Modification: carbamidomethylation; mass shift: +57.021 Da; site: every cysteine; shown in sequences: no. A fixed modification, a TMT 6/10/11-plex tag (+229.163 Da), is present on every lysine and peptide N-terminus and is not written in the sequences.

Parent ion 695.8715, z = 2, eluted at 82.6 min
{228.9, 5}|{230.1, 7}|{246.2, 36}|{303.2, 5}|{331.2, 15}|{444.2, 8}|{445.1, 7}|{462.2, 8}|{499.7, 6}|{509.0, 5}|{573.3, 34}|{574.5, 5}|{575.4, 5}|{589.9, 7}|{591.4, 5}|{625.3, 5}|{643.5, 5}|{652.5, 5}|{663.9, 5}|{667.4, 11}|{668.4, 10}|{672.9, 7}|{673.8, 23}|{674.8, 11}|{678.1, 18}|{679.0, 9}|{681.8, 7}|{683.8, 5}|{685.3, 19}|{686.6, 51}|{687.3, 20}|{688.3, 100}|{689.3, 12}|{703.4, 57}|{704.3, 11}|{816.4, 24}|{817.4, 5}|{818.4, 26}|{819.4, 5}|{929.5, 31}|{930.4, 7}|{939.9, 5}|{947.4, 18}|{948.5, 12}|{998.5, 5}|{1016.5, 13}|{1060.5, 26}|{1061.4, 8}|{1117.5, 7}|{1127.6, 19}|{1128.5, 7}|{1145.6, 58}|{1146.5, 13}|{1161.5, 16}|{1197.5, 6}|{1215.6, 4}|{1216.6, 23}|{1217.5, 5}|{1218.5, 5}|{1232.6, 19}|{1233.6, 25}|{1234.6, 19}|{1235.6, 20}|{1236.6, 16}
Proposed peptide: TLEDQLSEAR - 0.99
Chemical formula: C55[13C]4H100N15[15N]O22
Mass error: -1.3 ppm
Explained intensity: 65%
Cleavages seen: 9 of 9
Protein: Myosin-3 (Myh3, P13541)
Residues: 1252-1261
Organism: Mus musculus
Stretches of unproven order: none
Identified fragments:
{228.9, 5} [?]|{230.1, 7} [?]|{246.2, 36} [y2]|{303.2, 5} [a1]|{331.2, 15} [b1]|{444.2, 8} [?]|{445.1, 7} [?]|{462.2, 8} [y4]|{499.7, 6} [?]|{509.0, 5} [?]|{573.3, 34} [b3]|{574.5, 5} [b3 isotope]|{575.4, 5} [y5]|{589.9, 7} [?]|{591.4, 5} [?]|{625.3, 5} [?]|{643.5, 5} [?]|{652.5, 5} [?]|{663.9, 5} [?]|{667.4, 11} [?]|{668.4, 10} [?]|{672.9, 7} [?]|{673.8, 23} [?]|{674.8, 11} [?]|{678.1, 18} [?]|{679.0, 9} [?]|{681.8, 7} [?]|{683.8, 5} [?]|{685.3, 19} [y6-H2O]|{686.6, 51} [prec-H2O++]|{687.3, 20} [?]|{688.3, 100} [b4]|{689.3, 12} [b4 isotope]|{703.4, 57} [y6]|{704.3, 11} [y6 isotope]|{816.4, 24} [b5]|{817.4, 5} [b5 isotope]|{818.4, 26} [y7]|{819.4, 5} [y7 isotope]|{929.5, 31} [b6]|{930.4, 7} [?]|{939.9, 5} [?]|{947.4, 18} [y8]|{948.5, 12} [y8 isotope]|{998.5, 5} [b7-H2O]|{1016.5, 13} [b7]|{1060.5, 26} [y9]|{1061.4, 8} [y9 isotope]|{1117.5, 7} [?]|{1127.6, 19} [b8-H2O]|{1128.5, 7} [?]|{1145.6, 58} [b8]|{1146.5, 13} [b8 isotope]|{1161.5, 16} [?]|{1197.5, 6} [?]|{1215.6, 4} [?]|{1216.6, 23} [b9]|{1217.5, 5} [b9 isotope]|{1218.5, 5} [?]|{1232.6, 19} [?]|{1233.6, 25} [?]|{1234.6, 19} [?]|{1235.6, 20} [?]|{1236.6, 16} [?]

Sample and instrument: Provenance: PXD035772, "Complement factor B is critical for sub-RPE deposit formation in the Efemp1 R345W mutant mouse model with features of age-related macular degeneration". The sample was sourced from Mus musculus. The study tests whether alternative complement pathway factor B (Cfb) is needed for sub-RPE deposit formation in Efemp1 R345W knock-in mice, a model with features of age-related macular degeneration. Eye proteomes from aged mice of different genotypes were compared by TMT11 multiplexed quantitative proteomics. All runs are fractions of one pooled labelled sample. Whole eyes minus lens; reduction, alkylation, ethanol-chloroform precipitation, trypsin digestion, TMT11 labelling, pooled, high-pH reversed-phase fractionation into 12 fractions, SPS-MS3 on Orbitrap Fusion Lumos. Digestion: trypsin. The instrument was Orbitrap Fusion Lumos, and the fragmentation method was CID. Fragment m/z values are accurate only to about 0.5.